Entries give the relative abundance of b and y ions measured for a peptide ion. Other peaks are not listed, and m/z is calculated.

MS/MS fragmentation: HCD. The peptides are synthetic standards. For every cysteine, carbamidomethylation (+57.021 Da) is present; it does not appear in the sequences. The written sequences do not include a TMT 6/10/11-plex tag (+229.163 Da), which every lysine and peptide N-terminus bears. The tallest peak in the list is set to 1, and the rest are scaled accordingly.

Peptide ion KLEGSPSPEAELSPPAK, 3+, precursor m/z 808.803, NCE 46
272.686[0.20] "y3++"
294.218[0.08] "b1++"
321.213[0.08] "y4++"
350.760[0.06] "b2++"
376.276[0.63] "y1"
415.281[0.26] "b3++"
443.792[0.21] "b4++"
447.313[0.42] "y2"
487.308[0.44] "b5++"
535.834[0.07] "b6++"
544.366[1.00] "y3"
579.350[0.41] "b7++"
587.428[0.39] "b1"
627.877[0.02] "b8++"
641.418[0.65] "y4"
692.398[0.21] "b9++"
700.512[0.11] "b2"
727.916[0.04] "b10++"
728.450[0.15] "y5"
792.438[0.01] "b11++"
829.555[0.16] "b3"
841.534[0.01] "y6"
886.576[0.12] "b4"
973.608[0.16] "b5"
1070.661[0.01] "b6"
1157.693[0.07] "b7"
1383.788[0.01] "b9"

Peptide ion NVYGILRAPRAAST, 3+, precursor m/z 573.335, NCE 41
120.066[0.22] "y1"
207.098[0.12] "y2"
344.213[0.32] "b1"
415.236[0.01] "y8++"
443.282[0.63] "b2"
471.778[0.03] "y9++"
523.321[0.22] "b7++"
528.320[0.03] "y10++"
556.830[0.04] "y11++"
558.840[0.09] "b8++"
602.326[0.27] "y6"
606.345[0.24] "b3"
607.366[0.12] "b9++"
638.362[0.08] "y12++"
663.366[1.00] "b4"
673.363[0.26] "y7"
687.896[0.10] "y13++"
776.450[0.33] "b5"
889.534[0.07] "b6"

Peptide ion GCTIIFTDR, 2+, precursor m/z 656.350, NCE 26
175.119[1.00] "y1"
287.192[0.06] "b1"
290.146[0.03] "y2"
391.194[0.03] "y3"
447.222[0.06] "b2"
538.262[0.07] "y4"
548.270[0.11] "b3"
651.346[0.06] "y5"
661.354[0.29] "b4"
764.430[0.05] "y6"
774.438[0.36] "b5"
865.478[0.05] "y7"
921.507[0.16] "b6"
1022.554[0.05] "b7"
1025.508[0.05] "y8"
1137.581[0.54] "b8"

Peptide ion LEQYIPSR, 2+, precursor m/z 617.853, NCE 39
175.119[0.88] "y1"
262.151[0.03] "y2"
343.254[0.29] "b1"
359.204[0.52] "y3"
472.297[0.46] "b2"
600.355[0.79] "b3"
635.351[0.12] "y5"
763.419[1.00] "b4"
876.503[0.34] "b5"
892.452[0.19] "y7"

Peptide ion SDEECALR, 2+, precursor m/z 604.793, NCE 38
175.119[1.00] "y1"
288.203[0.07] "y2"
317.202[0.12] "b1"
359.240[0.07] "y3"
432.229[0.48] "b2"
519.271[0.32] "y4"
561.272[0.29] "b3"
648.313[0.19] "y5"
690.314[0.46] "b4"
777.356[0.43] "y6"
850.345[0.35] "b5"
892.383[0.13] "y7"
921.382[0.54] "b6"
1034.466[0.24] "b7"

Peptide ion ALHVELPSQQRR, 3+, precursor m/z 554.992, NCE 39
175.119[0.63] "y1"
276.179[1.00] "b3++"
294.172[0.02] "y4++"
301.207[0.22] "b1"
325.713[0.31] "b4++"
386.215[0.33] "y6++"
390.234[0.86] "b5++"
414.291[0.59] "b2"
442.757[0.54] "y7++"
446.776[0.11] "b6++"
495.303[0.03] "b7++"
507.278[0.03] "y8++"
551.350[0.74] "b3"
556.812[0.09] "y9++"
587.337[0.06] "y4"
625.342[0.12] "y10++"
650.419[0.14] "b4"
666.877[0.02] "b10++"
674.369[0.07] "y5"
681.884[0.06] "y11++"
744.928[0.16] "b11++"
771.422[0.26] "y6"
779.461[0.24] "b5"
884.506[0.05] "y7"
892.545[0.07] "b6"
1013.549[0.05] "y8"

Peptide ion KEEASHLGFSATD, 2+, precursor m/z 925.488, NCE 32
235.092[0.06] "y2"
570.824[1.00] "b6++"
587.428[0.09] "b1"
627.366[0.51] "b7++"
655.877[0.64] "b8++"
710.336[0.04] "y7"
729.411[0.30] "b9++"
772.927[0.23] "b10++"
808.446[0.13] "b11++"
845.513[0.12] "b3"
847.394[0.05] "y8"
858.970[0.08] "b12++"
1003.582[0.16] "b5"
1140.641[0.11] "b6"
1253.725[0.04] "b7"